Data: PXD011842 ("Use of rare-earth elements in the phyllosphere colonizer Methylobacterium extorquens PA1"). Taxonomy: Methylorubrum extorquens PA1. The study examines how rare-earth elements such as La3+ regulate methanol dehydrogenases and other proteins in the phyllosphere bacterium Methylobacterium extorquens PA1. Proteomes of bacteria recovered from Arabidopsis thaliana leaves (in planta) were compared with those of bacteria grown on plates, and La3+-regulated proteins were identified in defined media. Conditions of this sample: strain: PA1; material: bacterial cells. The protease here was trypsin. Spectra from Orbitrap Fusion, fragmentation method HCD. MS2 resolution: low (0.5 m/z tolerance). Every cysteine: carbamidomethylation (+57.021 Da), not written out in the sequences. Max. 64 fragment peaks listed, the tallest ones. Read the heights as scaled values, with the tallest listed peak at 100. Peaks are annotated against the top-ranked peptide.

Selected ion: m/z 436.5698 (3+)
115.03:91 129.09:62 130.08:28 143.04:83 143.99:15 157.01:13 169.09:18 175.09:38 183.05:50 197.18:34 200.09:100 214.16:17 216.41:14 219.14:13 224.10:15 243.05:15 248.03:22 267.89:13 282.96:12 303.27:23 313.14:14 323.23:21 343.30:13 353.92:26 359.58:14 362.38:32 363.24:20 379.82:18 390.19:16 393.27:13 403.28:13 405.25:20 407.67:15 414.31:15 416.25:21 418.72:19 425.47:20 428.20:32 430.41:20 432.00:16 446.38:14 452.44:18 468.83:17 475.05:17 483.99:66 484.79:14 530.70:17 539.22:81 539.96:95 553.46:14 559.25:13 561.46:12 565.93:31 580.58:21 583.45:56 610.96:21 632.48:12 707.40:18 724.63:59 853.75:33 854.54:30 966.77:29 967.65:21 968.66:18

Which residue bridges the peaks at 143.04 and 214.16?
The gap is 71.12, which matches alanine (A), residue mass 71.04.

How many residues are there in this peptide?
Residue count: 13.

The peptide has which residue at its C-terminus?
Lysine, symbol K.

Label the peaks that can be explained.
ion	m/z
y4	452.44
y5	580.58
y7	724.63
y8	853.75
y9	966.77
y9^2	483.99
y9^3	323.23
y11^2	583.45
b2	143.04
b3	214.16
y9+i	967.65

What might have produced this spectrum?
AAAQLEGSKGFTK (99%)